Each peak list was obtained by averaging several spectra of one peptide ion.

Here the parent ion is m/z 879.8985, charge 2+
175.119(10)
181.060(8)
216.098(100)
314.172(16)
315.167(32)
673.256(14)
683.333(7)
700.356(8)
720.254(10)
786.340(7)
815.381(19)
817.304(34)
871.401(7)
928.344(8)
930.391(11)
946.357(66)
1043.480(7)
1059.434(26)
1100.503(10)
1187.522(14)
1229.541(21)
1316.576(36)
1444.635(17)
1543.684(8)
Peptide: SQVQSGILPEHC(+305.07)R
Confidence in the match: very high
Other contenders: none
Calculated monoisotopic mass: 1757.7825 Da
Matched intensity: 70%
Bond coverage: 8 of 12
From protein: Dye-decolorizing peroxidase YfeX (yfeX, P76536)
Protein's organism: Escherichia coli
Peak annotations: y1 +R = 175.12; y3 +HC(+305.07) = 720.25; y5 +PE = 946.36; y6 +L = 1059.43; y8 +GI = 1229.54; y9 +S = 1316.58; y10 +Q = 1444.64; y11 +V = 1543.68; b2 +SQ = 216.10; b3 +V = 315.17; b7 = 700.36; y5-18 = 928.34; b7-17 = 683.33

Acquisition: Origin (species): Escherichia coli. Fragmentation type: HCD.